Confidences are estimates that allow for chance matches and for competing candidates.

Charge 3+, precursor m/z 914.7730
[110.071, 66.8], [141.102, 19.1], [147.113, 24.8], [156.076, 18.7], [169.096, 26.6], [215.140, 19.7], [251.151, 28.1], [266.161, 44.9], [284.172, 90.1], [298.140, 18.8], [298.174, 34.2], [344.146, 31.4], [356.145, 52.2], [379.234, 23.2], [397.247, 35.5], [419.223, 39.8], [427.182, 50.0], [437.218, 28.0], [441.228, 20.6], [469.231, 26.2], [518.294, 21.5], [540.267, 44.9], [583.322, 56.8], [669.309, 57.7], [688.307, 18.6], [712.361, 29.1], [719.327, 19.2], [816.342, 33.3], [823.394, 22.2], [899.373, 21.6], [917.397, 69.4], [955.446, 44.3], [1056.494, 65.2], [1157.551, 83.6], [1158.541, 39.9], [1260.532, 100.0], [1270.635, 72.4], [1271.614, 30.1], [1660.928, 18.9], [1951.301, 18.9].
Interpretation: APEEIEM(+15.99)TLDDLVLTTDQEGEIHK, fairly confident / PAEEIEM(+15.99)TLDDLVLTTDQEGEIHK, doubtful
The peaks leave doubt about the order of one residue pair.
Chemical formula: C116H188N28O46S | Precursor mass error: +0.7 ppm | Intensity explained: 77%
Peak annotations (first sequence): 147.113 is y1, 284.172 is y2, 583.322 is y5, 712.361 is y6, 955.446 is y8, 1056.494 is y9, 1157.551 is y10, 1270.635 is y11, 169.096 is b2, 298.140 is b3, 427.182 is b4, 540.267 is b5, 669.309 is b6, 816.342 is b7, 917.397 is b8, 1260.532 is b11, 266.161 is y2-H2O, 823.394 is y7-NH3, 899.373 is b8-H2O, 141.102 is a2, 215.140 is int(TL), 251.151 is int(IH), 344.146 is int(LDD), 356.145 is int(PEE), 469.231 is int(PEEI), 110.071 is imm(H)

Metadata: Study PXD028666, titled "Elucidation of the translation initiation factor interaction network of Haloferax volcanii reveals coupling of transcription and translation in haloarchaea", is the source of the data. The specimen is from Haloferax volcanii. The study maps the protein-protein interaction network of archaeal translation initiation factors and RNA polymerase subunits in Haloferax volcanii. N-terminally His6-tagged baits were overproduced in deletion or wild-type strains, affinity isolated under high salt, and co-isolated proteins identified by LC-MS/MS, with DHFR-overproducing and empty-vector strains as negative controls, in three biological replicates. Nickel-chelating Sepharose affinity eluates dialyzed, trypsin digested, C18 desalted; nanoLC on 50 cm C18 column, Orbitrap Velos Pro, data-dependent CID or HCD MS/MS; Proteome Discoverer SEQUEST search. Recorded for this sample: material: cytoplasmic extract, nickel affinity eluate; extract: His6-tag co-affinity isolation, tryptic digest. Protein cleavage by trypsin. Mass spectrometer LTQ Orbitrap Velos, fragmentation HCD.